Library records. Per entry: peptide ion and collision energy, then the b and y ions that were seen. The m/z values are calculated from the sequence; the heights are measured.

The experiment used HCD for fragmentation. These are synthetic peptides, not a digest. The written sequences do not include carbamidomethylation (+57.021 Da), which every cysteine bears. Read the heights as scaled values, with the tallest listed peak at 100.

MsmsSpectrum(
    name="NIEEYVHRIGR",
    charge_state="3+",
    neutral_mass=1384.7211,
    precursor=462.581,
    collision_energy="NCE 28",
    ions=[(579.804, 100, "y9++"), (515.283, 23, "y8++"), (450.762, 7, "y7++"), (636.346, 6, "y10++"), (228.134, 5, "b2"), (319.696, 2, "y5++"), (369.230, 2, "y6++")]
)

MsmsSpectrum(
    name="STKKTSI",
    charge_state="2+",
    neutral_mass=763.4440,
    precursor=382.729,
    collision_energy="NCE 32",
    ions=[(576.372, 100, "y5"), (339.213, 60, "y6++"), (189.087, 51, "b2"), (132.102, 50, "y1"), (448.277, 49, "y4"), (445.277, 38, "b4"), (546.325, 36, "b5"), (317.182, 31, "b3"), (219.134, 26, "y2"), (633.357, 22, "b6"), (677.419, 12, "y6"), (273.666, 9, "b5++"), (288.689, 8, "y5++"), (320.182, 8, "y3")]
)

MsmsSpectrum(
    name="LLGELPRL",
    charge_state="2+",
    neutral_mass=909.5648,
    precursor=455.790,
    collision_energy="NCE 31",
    ions=[(684.404, 100, "y6"), (797.488, 20, "y7"), (498.340, 14, "y4"), (385.256, 10, "y3"), (227.175, 8, "b2"), (627.382, 4, "y5"), (132.102, 2, "y1"), (284.197, 2, "b3")]
)

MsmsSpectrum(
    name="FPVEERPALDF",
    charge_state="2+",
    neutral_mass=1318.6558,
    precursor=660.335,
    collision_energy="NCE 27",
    ions=[(586.801, 100, "y10++"), (976.473, 61, "y8"), (1075.542, 56, "y9"), (166.086, 53, "y1"), (577.796, 36, "b10++"), (245.128, 21, "b2"), (847.431, 18, "y7"), (1154.584, 17, "b10"), (1039.557, 15, "b9"), (1172.595, 15, "y10"), (281.113, 14, "y2"), (344.197, 9, "b3"), (520.282, 8, "b9++"), (473.239, 7, "b4"), (562.287, 7, "y5"), (926.473, 7, "b8"), (718.388, 6, "y6"), (758.383, 5, "b6"), (602.282, 4, "b5"), (394.197, 3, "y3")]
)